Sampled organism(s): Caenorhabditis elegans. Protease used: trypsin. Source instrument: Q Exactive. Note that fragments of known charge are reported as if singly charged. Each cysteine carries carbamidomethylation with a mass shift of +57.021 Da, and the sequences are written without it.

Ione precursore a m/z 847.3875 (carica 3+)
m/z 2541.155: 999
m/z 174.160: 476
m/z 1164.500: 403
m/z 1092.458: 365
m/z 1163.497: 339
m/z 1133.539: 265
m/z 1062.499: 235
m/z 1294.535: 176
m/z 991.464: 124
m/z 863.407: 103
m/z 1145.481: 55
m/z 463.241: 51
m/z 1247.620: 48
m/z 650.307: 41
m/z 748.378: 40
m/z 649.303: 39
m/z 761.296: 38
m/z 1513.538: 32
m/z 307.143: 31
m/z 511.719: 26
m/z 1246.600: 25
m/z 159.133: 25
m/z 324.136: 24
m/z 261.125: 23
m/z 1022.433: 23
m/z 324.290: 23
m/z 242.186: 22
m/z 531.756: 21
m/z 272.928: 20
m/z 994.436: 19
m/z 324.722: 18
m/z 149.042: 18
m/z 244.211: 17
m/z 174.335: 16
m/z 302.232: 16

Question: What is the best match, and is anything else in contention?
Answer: ADRDESSPYAAMLAAQDVADRCK
ID confidence: 99%

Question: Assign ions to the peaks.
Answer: 261.13 is int PY, 307.14 is y2, 463.24 is y3, 531.76 is y9(2+), 649.30 is y5, 748.38 is y6, 761.30 is b7, 863.41 is y7, 991.46 is y8, 1062.50 is y9, 1092.46 is b10, 1133.54 is y10, 1145.48 is b11-H2O, 1163.50 is b11, 1164.50 is b11 iso1, 1294.54 is b12

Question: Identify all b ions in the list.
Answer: b7, b10, b11 and b12.

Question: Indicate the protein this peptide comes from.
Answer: Small ribosomal subunit protein uS11 (rps-14, P48150), residues 65 to 87.

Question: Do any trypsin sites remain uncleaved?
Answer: missed=2; after R3 and R21.